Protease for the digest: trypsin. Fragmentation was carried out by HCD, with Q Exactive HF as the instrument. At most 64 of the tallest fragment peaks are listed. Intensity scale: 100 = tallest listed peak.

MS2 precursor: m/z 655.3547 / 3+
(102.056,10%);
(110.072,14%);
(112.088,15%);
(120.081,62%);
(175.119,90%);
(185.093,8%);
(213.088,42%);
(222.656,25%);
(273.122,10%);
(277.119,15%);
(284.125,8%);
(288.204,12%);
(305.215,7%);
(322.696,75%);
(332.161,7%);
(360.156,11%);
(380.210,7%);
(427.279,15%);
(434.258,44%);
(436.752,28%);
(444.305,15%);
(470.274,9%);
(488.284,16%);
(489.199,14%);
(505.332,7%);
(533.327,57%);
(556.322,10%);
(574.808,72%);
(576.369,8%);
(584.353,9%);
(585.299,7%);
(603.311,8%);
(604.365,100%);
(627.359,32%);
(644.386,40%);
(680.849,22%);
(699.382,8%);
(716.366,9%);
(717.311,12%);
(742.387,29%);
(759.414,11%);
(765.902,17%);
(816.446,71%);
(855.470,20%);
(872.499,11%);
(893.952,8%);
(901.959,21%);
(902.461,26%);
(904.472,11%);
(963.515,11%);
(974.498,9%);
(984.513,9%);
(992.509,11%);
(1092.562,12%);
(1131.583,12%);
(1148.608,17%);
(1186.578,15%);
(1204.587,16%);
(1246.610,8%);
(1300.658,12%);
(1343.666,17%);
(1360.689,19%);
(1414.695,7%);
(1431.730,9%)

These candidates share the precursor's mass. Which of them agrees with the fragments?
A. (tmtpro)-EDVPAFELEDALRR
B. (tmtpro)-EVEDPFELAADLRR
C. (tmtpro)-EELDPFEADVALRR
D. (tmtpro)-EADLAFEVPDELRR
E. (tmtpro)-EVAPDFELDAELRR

Option E. Ion matches (b and y): 14 for A, 8 for B, 5 for C, 5 for D and 22 for E.

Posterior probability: 0.99
Explained peaks: 102.056 = immonium E | 112.088 = immonium R-NH3 | 120.081 = immonium F | 175.119 = y1 | 185.093 = internal PD-CO | 213.088 = internal PD | 222.656 = y3^2 | 277.119 = internal FE | 284.125 = internal APD | 305.215 = tag ion | 322.696 = y5^2 | 360.156 = internal PDF | 380.210 = y6^2 | 427.279 = y3-NH3 | 434.258 = b1 | 436.752 = y7^2 | 444.305 = y3 | 470.274 = internal AELR | 489.199 = internal PDFE | 505.332 = a2 | 533.327 = b2 | 556.322 = y4-NH3 | 574.808 = y9^2 | 576.369 = a3 | 604.365 = b3 | 627.359 = y5-NH3 | 644.386 = y5 | 680.849 = y11^2 | 716.366 = y12^2 | 717.311 = internal PDFELD | 742.387 = y6-NH3 | 759.414 = y6 | 765.902 = y13^2 | 816.446 = b5 | 855.470 = y7-NH3 | 872.499 = y7 | 963.515 = b6 | 984.513 = y8-NH3 | 1092.562 = b7 | 1131.583 = y9-NH3 | 1148.608 = y9 | 1246.610 = y10-NH3 | 1343.666 = y11-NH3 | 1360.689 = y11 | 1414.695 = y12-NH3 | 1431.730 = y12